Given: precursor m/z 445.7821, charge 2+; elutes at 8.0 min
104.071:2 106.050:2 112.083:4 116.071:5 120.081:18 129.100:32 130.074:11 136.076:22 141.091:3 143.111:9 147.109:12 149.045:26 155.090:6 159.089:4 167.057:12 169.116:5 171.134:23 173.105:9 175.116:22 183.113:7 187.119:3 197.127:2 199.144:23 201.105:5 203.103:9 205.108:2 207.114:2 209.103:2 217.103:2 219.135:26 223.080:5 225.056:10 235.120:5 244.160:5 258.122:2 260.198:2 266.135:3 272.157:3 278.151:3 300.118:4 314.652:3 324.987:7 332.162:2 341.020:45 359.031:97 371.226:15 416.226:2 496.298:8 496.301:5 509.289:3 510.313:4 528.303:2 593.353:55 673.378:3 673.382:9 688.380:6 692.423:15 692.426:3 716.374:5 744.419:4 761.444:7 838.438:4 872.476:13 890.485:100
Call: VVVPHALR (95%)
Chemical formula: C41H71N13O9
Bonds covered: 4 of 7
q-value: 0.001
Order not fixed by the main ion series: H5-L7
Peak assignments: 593.353 y5, 199.144 b2, 175.116 y1, 692.423 y6, 496.298 y4

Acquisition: Proteolysis: trypsin.